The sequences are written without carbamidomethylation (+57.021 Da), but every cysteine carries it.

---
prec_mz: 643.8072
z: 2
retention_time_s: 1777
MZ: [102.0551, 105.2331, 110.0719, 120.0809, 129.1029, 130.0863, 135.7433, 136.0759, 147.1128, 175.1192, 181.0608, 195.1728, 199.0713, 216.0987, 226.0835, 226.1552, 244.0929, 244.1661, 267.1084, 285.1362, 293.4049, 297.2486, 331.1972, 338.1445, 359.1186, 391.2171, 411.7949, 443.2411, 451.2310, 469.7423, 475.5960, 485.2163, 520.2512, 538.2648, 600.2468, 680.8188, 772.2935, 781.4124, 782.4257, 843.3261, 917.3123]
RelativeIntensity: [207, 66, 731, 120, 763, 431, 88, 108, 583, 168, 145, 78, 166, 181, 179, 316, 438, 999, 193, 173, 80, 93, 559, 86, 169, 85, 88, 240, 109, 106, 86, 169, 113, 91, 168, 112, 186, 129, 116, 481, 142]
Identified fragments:
102.0551 Imm-E
110.0719 Imm-H
120.0809 Imm-F
129.1029 y1-18
130.0863 y1-17
147.1128 y1
216.0987 a2
226.0835 b2-18
226.1552 y2-18
244.0929 b2
244.1661 y2
267.1084 internal HE
285.1362 internal FH
331.1972 y3
338.1445 internal HEA
359.1186 b3
391.2171 y7^2
451.2310 internal HEAI
485.2163 internal FHEA
772.2935 b6
781.4124 y7
843.3261 b7
Shortlist:
1. NEDFHEAISPK	99%
Elemental formula: C56H83N15O20
Cleavages seen: 8 of 10
Source protein: Dipeptidase (FUT82_00965, A0A0B7H1H7)
Protein positions: 33-43
Neutral mass: 1285.600 Da
Order taken from the database: N1-E2, H5-E6

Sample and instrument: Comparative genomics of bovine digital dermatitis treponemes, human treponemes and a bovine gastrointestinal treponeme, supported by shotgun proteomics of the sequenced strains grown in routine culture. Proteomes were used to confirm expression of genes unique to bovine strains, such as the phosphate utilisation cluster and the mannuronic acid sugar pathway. The sample: material: cell pellet. Digest: trypsin. The mass spectrometer used for acquisition was Q Exactive.